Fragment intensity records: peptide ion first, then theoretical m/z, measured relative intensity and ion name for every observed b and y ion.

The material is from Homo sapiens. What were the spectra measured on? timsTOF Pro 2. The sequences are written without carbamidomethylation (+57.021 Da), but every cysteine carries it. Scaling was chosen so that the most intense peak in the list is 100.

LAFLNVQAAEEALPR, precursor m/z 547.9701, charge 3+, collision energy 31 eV
272.172 45 y2
385.256 100 y3
445.281 15 b4
456.293 57 y4
559.324 63 b5
585.336 88 y5
658.392 49 b6
714.378 52 y6
785.415 41 y7
786.451 15 b7
856.452 47 y8
857.488 82 b8
984.511 67 y9
1186.610 19 b11
1197.622 25 y11

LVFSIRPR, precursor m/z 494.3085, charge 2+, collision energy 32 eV
272.172 61 y2
360.228 55 b3
447.260 37 b4
628.389 25 y5
775.457 81 y6
813.498 21 b7
874.526 100 y7

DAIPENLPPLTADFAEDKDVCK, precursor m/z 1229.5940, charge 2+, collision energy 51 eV
521.239 36 y4
526.251 58 b5
640.294 100 b6
753.378 66 b7
850.430 34 b8
893.403 25 y7
964.440 52 y8
1111.509 16 y9
1161.615 62 b11
1226.536 30 y10
1232.652 31 b12
1297.573 13 y11

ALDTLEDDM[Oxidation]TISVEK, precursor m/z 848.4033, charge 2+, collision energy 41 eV
300.155 63 b3
375.224 65 y3
401.203 76 b4
462.256 54 y4
514.287 69 b5
575.340 55 y5
643.330 47 b6
676.388 48 y6
758.357 100 b7
823.423 18 y7
873.384 39 b8
938.450 50 y8
1020.419 27 b9
1053.477 44 y9
1121.467 26 b10
1182.519 99 y10
1234.551 18 b11
1295.604 46 y11
1396.651 27 y12

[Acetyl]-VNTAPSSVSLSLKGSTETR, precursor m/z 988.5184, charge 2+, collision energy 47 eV
506.257 100 y4
525.267 32 b5
699.331 44 b7
778.405 79 y7
885.431 32 b9
1085.547 23 b11
1198.631 59 b12

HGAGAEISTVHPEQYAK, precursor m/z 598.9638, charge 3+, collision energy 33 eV
523.226 54 b6
636.310 81 b7
638.314 50 y5
643.810 85 b13(2+)
707.839 100 b14(2+)
735.367 34 y6
789.371 80 b15(2+)
800.902 76 y15(2+)
872.426 69 y7
923.458 61 b10
971.495 62 y8

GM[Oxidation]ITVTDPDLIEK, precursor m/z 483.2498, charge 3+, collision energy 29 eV
415.219 54 y7(2+)
465.743 71 y8(2+)
518.264 54 b5
714.403 40 y6
829.430 27 y7
930.478 100 y8

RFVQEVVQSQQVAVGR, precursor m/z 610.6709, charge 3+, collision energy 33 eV
232.140 30 y2
330.677 2 b5(2+)
331.209 20 y3
380.211 20 b6(2+)
402.246 44 y4
403.245 55 b3
429.745 22 b7(2+)
493.775 18 b8(2+)
501.314 37 y5
531.304 14 b4
537.291 22 b9(2+)
629.373 13 y6
660.346 95 b5
665.349 16 b11(2+)
714.384 9 y13(2+)
714.883 15 b12(2+)
757.432 25 y7
759.415 100 b6
828.447 16 b15(2+)
844.464 69 y8
858.483 29 b7
972.522 38 y9
986.542 7 b8
1071.591 12 y10
1073.574 15 b9
1201.632 16 b10
1428.759 2 b12

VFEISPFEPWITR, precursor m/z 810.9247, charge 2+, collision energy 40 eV
247.144 35 b2
276.167 11 y2
376.187 23 b3
389.251 32 y3
489.271 31 b4
575.330 29 y4
576.303 45 b5
672.383 31 y5
801.425 31 y6
820.424 17 b7
948.494 34 y7
949.467 21 b8
1045.547 100 y8
1046.519 31 b9
1132.579 46 y9
1245.663 15 y10
1374.705 4 y11

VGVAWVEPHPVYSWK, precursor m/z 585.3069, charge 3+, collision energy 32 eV
333.192 55 y2
507.264 100 y8(2+)
513.282 48 b5
621.319 55 y10(2+)
741.393 26 b7
749.878 54 y12(2+)
779.409 46 y6
1013.520 38 y8
1142.563 26 y9
1241.631 48 y10
1427.711 22 y11

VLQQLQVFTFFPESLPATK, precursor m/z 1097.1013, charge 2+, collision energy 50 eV
416.250 66 y4
469.277 75 b4
529.334 100 y5
582.361 79 b5
710.420 66 b6
809.488 43 b7
842.462 43 y8
956.556 41 b8
989.530 32 y9
1204.672 27 b10
1237.646 50 y11
1351.741 45 b11
1611.842 36 y14
1664.868 10 b14